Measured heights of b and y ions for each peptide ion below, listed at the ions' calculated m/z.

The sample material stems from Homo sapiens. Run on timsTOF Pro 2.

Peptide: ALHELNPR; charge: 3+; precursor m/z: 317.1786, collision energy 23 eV
272.172(1000) [y2],322.187(424) [b3],339.682(312) [b6(2+)],383.204(247) [y6(2+)],386.215(135) [y3],451.230(406) [b4],499.299(141) [y4],564.314(229) [b5],628.341(229) [y5],765.400(212) [y6]

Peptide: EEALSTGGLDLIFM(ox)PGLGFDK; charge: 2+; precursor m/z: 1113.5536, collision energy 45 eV
330.130(672) [b3],443.214(328) [b4],530.246(1000) [b5],579.314(639) [y5],631.293(180) [b6],733.388(803) [y7],973.447(377) [b10],1027.492(328) [y9],1086.531(344) [b11],1140.576(394) [y10]

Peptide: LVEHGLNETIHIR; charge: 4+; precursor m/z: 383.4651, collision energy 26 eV
213.135(333) [y3(2+)],288.203(1000) [y2],342.202(244) [b3],382.208(322) [b7(2+)],425.262(933) [y3],479.261(833) [b4],497.254(378) [b9(2+)],536.283(544) [b5],538.346(567) [y4],595.325(489) [y10(2+)]
639.394(511) [y5],649.367(489) [b6],763.410(222) [b7],768.436(900) [y6],882.479(267) [y7]

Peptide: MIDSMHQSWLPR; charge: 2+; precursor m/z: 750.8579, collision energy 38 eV
245.132(741) [b2],360.159(190) [b3],385.256(1000) [y3],447.191(862) [b4],571.335(862) [y4],658.367(207) [y5],786.426(672) [y6],843.349(190) [b7],923.485(638) [y7],1054.525(190) [y8]
1229.544(190) [b10],1256.584(707) [y10]

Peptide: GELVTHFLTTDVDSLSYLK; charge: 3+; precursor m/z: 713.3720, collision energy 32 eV
260.197(407) [y2],300.155(415) [b3],392.703(1000) [b7(2+)],399.224(422) [b4],423.260(311) [y3],462.755(437) [y8(2+)],499.769(415) [b9(2+)],500.271(333) [b5],510.292(748) [y4],520.269(170) [y9(2+)]
550.293(348) [b10(2+)],570.793(363) [y10(2+)],607.806(296) [b11(2+)],621.317(548) [y11(2+)],623.376(474) [y5],637.330(74) [b6],657.340(355) [b12(2+)],710.408(704) [y6],758.370(393) [b14(2+)],784.399(237) [b7]
814.912(370) [b15(2+)],825.435(859) [y7],870.446(355) [y15(2+)],897.483(370) [b8],919.980(430) [y16(2+)],924.504(170) [y8],976.522(570) [y17(2+)],998.531(74) [b9],1039.531(193) [y9],1099.578(74) [b10]
1140.578(74) [y10],1214.605(148) [b11],1241.626(156) [y11]

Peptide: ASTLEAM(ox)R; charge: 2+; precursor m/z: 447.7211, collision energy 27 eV
322.154(108) [y2],393.191(268) [y3],502.251(47) [b5],522.234(1000) [y4],635.318(357) [y5],736.366(221) [y6],823.398(117) [y7]

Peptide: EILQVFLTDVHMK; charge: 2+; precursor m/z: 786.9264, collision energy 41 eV
243.134(762) [b2],278.153(248) [y2],356.218(584) [b3],415.212(782) [y3],484.277(1000) [b4],514.281(743) [y4],583.345(257) [b5],629.308(307) [y5],730.355(544) [y6],730.413(99) [b6]
843.439(208) [y7],843.497(218) [b7],990.508(555) [y8],1089.576(248) [y9],1217.635(129) [y10],1295.699(228) [b11],1330.719(198) [y11]